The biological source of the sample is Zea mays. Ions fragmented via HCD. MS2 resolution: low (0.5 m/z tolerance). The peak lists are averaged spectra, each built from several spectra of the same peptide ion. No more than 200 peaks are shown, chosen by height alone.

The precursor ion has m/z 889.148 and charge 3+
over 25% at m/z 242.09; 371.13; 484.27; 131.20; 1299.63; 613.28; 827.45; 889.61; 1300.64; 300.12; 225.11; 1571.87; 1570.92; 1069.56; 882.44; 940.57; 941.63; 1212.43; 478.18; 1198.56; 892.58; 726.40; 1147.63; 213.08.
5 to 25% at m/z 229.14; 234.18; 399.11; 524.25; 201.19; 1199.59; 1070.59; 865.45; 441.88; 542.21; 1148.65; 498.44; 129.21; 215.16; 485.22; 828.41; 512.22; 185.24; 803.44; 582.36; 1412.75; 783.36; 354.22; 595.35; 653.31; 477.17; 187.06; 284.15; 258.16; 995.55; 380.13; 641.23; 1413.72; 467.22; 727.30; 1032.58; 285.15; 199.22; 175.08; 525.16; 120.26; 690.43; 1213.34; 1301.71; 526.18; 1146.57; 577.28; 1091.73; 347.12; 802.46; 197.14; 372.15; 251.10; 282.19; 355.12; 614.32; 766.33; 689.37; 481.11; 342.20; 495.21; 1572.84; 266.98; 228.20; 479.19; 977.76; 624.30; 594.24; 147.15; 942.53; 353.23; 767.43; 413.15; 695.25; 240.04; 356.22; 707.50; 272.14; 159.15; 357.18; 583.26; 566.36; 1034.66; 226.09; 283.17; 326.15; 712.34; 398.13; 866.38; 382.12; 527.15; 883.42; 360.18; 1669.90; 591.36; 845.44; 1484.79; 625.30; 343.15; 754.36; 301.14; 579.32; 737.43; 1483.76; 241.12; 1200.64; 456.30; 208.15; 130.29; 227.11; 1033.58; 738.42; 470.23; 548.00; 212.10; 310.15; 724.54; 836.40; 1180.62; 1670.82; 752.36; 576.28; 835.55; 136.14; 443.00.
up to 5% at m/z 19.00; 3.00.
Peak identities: 147.15 [y1 +K] | 234.18 [y2 +S] | 347.12 [y3 +L] | 613.28 [y5 +EH] | 726.40 [y6 +I] | 827.45 [y7 +T] | 940.57 [y8 +L] | 1069.56 [y9 +E] | 1198.56 [y10 +E] | 1299.63 [y11 +T] | 1412.75 [y12 +L] | 1483.76 [y13 +A] | 1570.92 [y14 +S] | 1669.90 [y15 +V] | 835.55 [y15++] | 242.09 [b2 +LQ] | 371.13 [b3 +E] | 300.12 [b5++ +LN[+0.9840]] | 1180.62 [y10-H2O] | 225.11 [b2-NH3] | 766.33 [b7-H2O] | 865.45 [b8-H2O] | 456.30 [a4] | 467.22 [b4-NH3 or y4-NH3] | 484.27 [y4 or b4] | 595.35 [y5-H2O or y16+++] | 1091.73 [y20++ or b20++] | 372.15 [b3 iso1] | 614.32 [y5 iso1] | 828.41 [y7 iso1] | 1070.59 [y9 iso1] | 1199.59 [y10 iso1] | 1300.64 [y11 iso1] | 1413.72 [y12 iso1] | 1484.79 [y13 iso1] | 1571.87 [y14 iso1] | 1670.82 [y15 iso1]
Peptide candidates: {"LQELN[+0.9840]NAVLVSALTEELTIEHLSK": "75%", "LQELNN[+0.9840]AVLVSALTEELTIEHLSK": "25%"}